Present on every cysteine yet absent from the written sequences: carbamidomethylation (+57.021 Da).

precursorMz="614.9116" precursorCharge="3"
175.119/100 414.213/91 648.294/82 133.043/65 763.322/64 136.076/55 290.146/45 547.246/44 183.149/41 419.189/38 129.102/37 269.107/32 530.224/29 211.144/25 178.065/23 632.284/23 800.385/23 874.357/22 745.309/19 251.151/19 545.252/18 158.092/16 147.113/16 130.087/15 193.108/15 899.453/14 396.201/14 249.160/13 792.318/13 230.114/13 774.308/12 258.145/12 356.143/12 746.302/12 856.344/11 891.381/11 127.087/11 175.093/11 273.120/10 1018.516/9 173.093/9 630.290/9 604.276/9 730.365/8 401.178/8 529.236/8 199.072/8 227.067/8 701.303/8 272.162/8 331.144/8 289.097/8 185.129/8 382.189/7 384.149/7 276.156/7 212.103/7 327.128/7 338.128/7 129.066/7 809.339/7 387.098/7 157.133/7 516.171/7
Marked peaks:
ion	m/z
imm C(cam)	133.043
imm Y	136.076
y(1)-NH3	158.092
y(1)	175.119
internal TQ-H2O	212.103
internal TQ	230.114
a(2)	249.160
internal LH	251.151
internal HM	269.107
y(2)-NH3	273.120
internal CQ	289.097
y(2)	290.146
internal LHM	382.189
b(3)-H2O	396.201
y(3)-H2O	401.178
b(3)	414.213
y(3)	419.189
internal HMSC	516.171
y(4)-H2O	529.236
y(4)-NH3	530.224
b(4)	545.252
y(4)	547.246
y(5)-H2O	630.290
b(5)	632.284
y(5)	648.294
y(6)-H2O	745.309
y(6)-NH3	746.302
y(6)	763.322
b(6)-H2O	774.308
b(6)	792.318
y(7)-NH3	874.357
y(7)	891.381
Possible peptides:
* YLHMSCCQDTQEDR 0.99
PTMs: only the fixed ones | Molecular formula: C72H111N23O28S3 | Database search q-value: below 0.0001 | Observed mass: 1841.713 Da | Order taken from the database: Y1-H3

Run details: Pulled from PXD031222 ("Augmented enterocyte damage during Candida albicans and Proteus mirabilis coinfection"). The study's record names Candida albicans and Proteus mirabilis HI4320. Sample conditions: strain: HI4320; medium: KBM cell culture medium; treatment: none (unconditioned medium); time: 5 h. The digesting enzyme was trypsin. Mass spectrometer used: Q Exactive HF.